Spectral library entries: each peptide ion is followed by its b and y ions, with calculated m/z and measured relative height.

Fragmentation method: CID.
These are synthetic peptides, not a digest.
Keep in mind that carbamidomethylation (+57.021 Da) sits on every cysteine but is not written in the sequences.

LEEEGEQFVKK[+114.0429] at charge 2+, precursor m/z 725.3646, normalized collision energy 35
243.134(70) "b2"
261.156(230) "y1"
372.177(70) "b3"
382.227(10) "y5++"
389.251(519) "y2"
475.259(20) "y7++"
488.319(140) "y3"
501.219(40) "b4"
539.780(20) "y8++"
558.241(50) "b5"
595.290(170) "b10++"
604.301(370) "y9++"
635.388(210) "y4"
668.823(999) "y10++"
687.283(130) "b6"
763.446(120) "y5"
815.342(100) "b7"
892.489(50) "y6"
949.510(210) "y7"
962.410(40) "b8"
1061.479(270) "b9"
1078.553(140) "y8"
1189.573(170) "b10"
1207.595(140) "y9"

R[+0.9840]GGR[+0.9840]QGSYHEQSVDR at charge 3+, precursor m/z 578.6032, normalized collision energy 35
175.119(40) "y1"
215.114(10) "b2"
290.146(20) "y2"
351.170(20) "b7++"
367.177(40) "y6++"
389.214(30) "y3"
429.220(20) "b4"
435.707(150) "y7++"
476.246(80) "y4"
501.231(60) "b9++"
517.239(150) "y8++"
557.279(80) "b5"
560.755(659) "y9++"
565.752(80) "b10++"
589.265(999) "y10++"
604.305(100) "y5"
653.295(689) "y11++"
722.832(20) "b13++"
731.837(30) "y12++"
733.348(130) "y6"
760.348(170) "y13++"
780.345(180) "b14++"
788.859(280) "y14++"
870.406(20) "y7"

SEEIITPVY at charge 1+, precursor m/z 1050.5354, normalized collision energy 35
346.124(50) "b3"
378.202(170) "y3"
459.209(90) "b4"
479.250(380) "y4"
572.293(110) "b5"
592.334(70) "y5"
673.340(999) "b6"
705.418(20) "y6"
770.393(40) "b7"
834.461(20) "y7"
869.461(450) "b8"

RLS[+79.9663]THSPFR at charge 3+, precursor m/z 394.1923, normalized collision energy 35
175.119(60) "y1"
210.124(110) "y3++"
253.640(160) "y4++"
270.192(120) "b2"
322.187(140) "y2"
338.152(529) "b5++"
372.693(589) "y6++"
381.668(290) "b6++"
419.240(949) "y3"
437.191(10) "b3"
456.192(80) "y7++"
503.729(50) "b8++"
506.272(999) "y4"
512.734(80) "y8++"
675.297(40) "b5"
744.379(10) "y6"

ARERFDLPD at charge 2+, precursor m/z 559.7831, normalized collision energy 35
228.146(10) "b2"
231.098(90) "y2"
257.148(20) "b4++"
344.182(50) "y3"
357.188(20) "b3"
388.196(999) "b6++"
444.738(110) "b7++"
493.264(70) "b8++"
513.289(20) "b4"
524.265(100) "y8++"
762.378(40) "y6"
775.385(80) "b6"
891.421(20) "y7"

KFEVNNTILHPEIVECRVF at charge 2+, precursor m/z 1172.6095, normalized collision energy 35
504.282(20) "b4"
581.286(120) "y4"
618.325(20) "b5"
710.329(70) "y5"
732.367(20) "b6"
809.397(90) "y6"
833.415(20) "b7"
920.972(30) "y15++"
922.482(120) "y7"
946.499(120) "b8"
962.485(10) "b16++"
970.507(70) "y16++"
1035.028(40) "y17++"
1040.536(80) "b17++"
1051.524(50) "y8"
1059.583(210) "b9"
1090.070(100) "b18++"
1108.562(140) "y18++"
1148.577(999) "y9"
1196.642(529) "b10"
1285.636(519) "y10"
1293.695(10) "b11"
1398.720(320) "y11"
1422.738(50) "b12"
1511.804(100) "y12"
1535.822(50) "b13"
1612.852(60) "y13"
1634.890(50) "b14"
1726.895(40) "y14"
1763.933(90) "b15"
1840.937(40) "y15"
1940.006(10) "y16"

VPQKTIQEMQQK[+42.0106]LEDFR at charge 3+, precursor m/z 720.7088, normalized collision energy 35
283.632(20) "y4++"
322.187(589) "y2"
325.187(20) "b3"
398.240(10) "b7++"
425.227(50) "y6++"
437.214(230) "y3"
453.282(50) "b4"
462.761(30) "b8++"
489.256(80) "y7++"
528.281(110) "b9++"
553.285(80) "y8++"
554.330(30) "b5"
566.257(490) "y4"
592.311(140) "b10++"
618.806(110) "y9++"
656.340(240) "b11++"
667.414(120) "b6"
679.341(639) "y5"
683.327(80) "y10++"
741.393(320) "b12++"
747.356(80) "y11++"
795.472(130) "b7"
797.935(440) "b13++"
803.898(30) "y12++"
849.446(390) "y6"
854.422(70) "y13++"
862.456(320) "b14++"
918.470(80) "y14++"
919.969(999) "b15++"
924.515(160) "b8"
977.505(360) "y7"
982.499(150) "y15++"
993.504(180) "b16++"
1031.025(90) "y16++"
1055.555(160) "b9"
1105.564(180) "y8"
1183.614(100) "b10"
1236.604(30) "y9"
1311.673(50) "b11"
1365.647(20) "y10"

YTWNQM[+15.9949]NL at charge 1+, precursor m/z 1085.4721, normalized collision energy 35
393.180(100) "y3"
451.198(20) "b3"
521.239(300) "y4"
565.241(100) "b4"
635.282(539) "y5"
693.299(509) "b5"
821.361(999) "y6"
840.334(500) "b6"
922.409(100) "y7"
954.377(579) "b7"

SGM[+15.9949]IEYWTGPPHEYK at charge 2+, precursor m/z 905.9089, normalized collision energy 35
292.096(55) "b3"
310.176(111) "y2"
405.180(37) "b4"
439.219(37) "y3"
534.223(111) "b5"
576.278(55) "y4"
673.330(74) "y5"
697.286(148) "b6"
703.822(37) "y11++"
751.324(19) "b13++"
760.364(74) "y12++"
770.383(851) "y6"
827.405(999) "y7"
832.856(74) "b14++"
833.882(92) "y13++"
862.393(55) "y14++"
883.365(222) "b7"
928.452(759) "y8"
984.413(204) "b8"
1041.435(166) "b9"
1114.532(777) "y9"
1138.487(19) "b10"
1277.595(611) "y10"
1372.599(92) "b12"
1406.638(278) "y11"
1501.642(222) "b13"
1519.722(74) "y12"
1664.705(111) "b14"

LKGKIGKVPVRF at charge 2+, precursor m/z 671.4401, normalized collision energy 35
242.186(70) "b2"
299.208(30) "b3"
322.187(30) "y2"
363.255(10) "b7++"
412.789(20) "b8++"
427.303(180) "b4"
458.292(60) "y8++"
510.850(20) "b10++"
518.309(599) "y4"
522.340(370) "y9++"
540.387(140) "b5"
550.851(899) "y10++"
588.901(340) "b11++"
597.408(300) "b6"
614.898(310) "y11++"
617.377(320) "y5"
725.503(130) "b7"
745.472(130) "y6"
802.493(999) "y7"
824.572(250) "b8"
915.577(549) "y8"
1020.693(20) "b10"
1043.672(40) "y9"
1100.694(280) "y10"
1228.789(60) "y11"

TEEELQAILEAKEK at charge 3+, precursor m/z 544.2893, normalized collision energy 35
231.098(80) "b2"
360.140(10) "b3"
451.271(10) "y8++"
475.287(10) "y4"
571.843(40) "y10++"
604.330(20) "y5"
636.364(100) "y11++"
700.885(999) "y12++"
717.414(30) "y6"
765.406(80) "y13++"
801.362(10) "b7"

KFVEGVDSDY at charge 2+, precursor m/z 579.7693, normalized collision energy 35
182.081(150) "y1"
276.171(20) "b2"
297.108(180) "y2"
375.239(210) "b3"
384.140(60) "y3"
489.232(90) "b9++"
499.167(629) "y4"
504.282(210) "b4"
561.303(90) "b5"
598.235(20) "y5"
655.257(180) "y6"
660.372(999) "b6"
775.398(130) "b7"
784.300(280) "y7"
862.430(130) "b8"
883.368(20) "y8"
977.457(500) "b9"

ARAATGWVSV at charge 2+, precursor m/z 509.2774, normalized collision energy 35
205.118(400) "y2"
228.146(20) "b2"
299.183(20) "b3"
304.187(120) "y3"
357.688(90) "b7++"
370.220(50) "b4"
407.222(230) "b8++"
450.738(999) "b9++"
471.267(450) "b5"
473.759(70) "y9++"
490.266(110) "y4"
528.289(50) "b6"
547.287(50) "y5"
648.335(90) "y6"
714.368(290) "b7"
719.372(20) "y7"
790.409(40) "y8"
813.437(999) "b8"
900.469(150) "b9"